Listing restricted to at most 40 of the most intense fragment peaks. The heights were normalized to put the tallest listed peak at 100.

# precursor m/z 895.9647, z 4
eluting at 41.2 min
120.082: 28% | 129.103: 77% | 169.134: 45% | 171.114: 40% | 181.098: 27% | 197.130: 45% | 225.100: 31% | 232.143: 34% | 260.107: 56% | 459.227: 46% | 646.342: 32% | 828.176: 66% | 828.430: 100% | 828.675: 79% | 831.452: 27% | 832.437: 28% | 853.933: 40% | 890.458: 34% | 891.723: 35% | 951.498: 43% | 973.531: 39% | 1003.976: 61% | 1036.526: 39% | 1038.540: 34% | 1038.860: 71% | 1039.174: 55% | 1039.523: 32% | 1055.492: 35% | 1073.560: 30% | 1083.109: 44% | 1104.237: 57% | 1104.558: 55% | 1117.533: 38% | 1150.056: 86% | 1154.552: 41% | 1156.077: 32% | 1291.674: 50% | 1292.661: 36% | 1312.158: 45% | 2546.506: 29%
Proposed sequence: VATPVFDGATEDDVFATLAKAGLPEGGKTVLYDGR
Confidence in the match: 60%
Close rivals: none
Peak labels:
y2	232.143
y12	1291.674
y12^2	646.342
y32^4	828.176
b2	171.114
immonium F	120.082
y32^4 M+1	828.430
y32^4 M+2	828.675

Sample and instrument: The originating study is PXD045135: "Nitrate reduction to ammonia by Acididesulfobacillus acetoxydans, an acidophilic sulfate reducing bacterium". Sampled organism(s): Acididesulfobacillus acetoxydans. Experimental condition: strain: DSM 29876; material: cells; medium: anoxic basal medium with glycerol and yeast extract; time: mid-exponential phase; treatment: sulfate as electron acceptor (20 mM sulfate). Protease: trypsin. Measured on Orbitrap Exploris 480 (HCD).